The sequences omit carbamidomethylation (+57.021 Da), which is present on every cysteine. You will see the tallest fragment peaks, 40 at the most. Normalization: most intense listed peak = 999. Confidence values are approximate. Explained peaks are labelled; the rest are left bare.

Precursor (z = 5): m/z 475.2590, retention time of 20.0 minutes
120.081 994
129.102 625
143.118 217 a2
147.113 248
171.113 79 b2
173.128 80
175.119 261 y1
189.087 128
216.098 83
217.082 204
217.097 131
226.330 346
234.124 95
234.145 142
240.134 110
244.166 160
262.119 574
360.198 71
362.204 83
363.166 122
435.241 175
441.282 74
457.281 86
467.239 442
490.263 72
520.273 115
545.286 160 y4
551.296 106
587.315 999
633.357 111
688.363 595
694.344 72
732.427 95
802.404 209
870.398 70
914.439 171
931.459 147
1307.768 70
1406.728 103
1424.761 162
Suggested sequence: AVPAHKPDKTTKPKPACPLCR (toss-up, 60%)
Observed mass: 2371.259 Da

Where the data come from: The sample material stems from Rattus norvegicus. Recorded for this sample: strain: Brown Norway; material: visual cortex; treatment: orchiectomy. Enzyme used for proteolysis: trypsin. Source instrument: Orbitrap Exploris 480.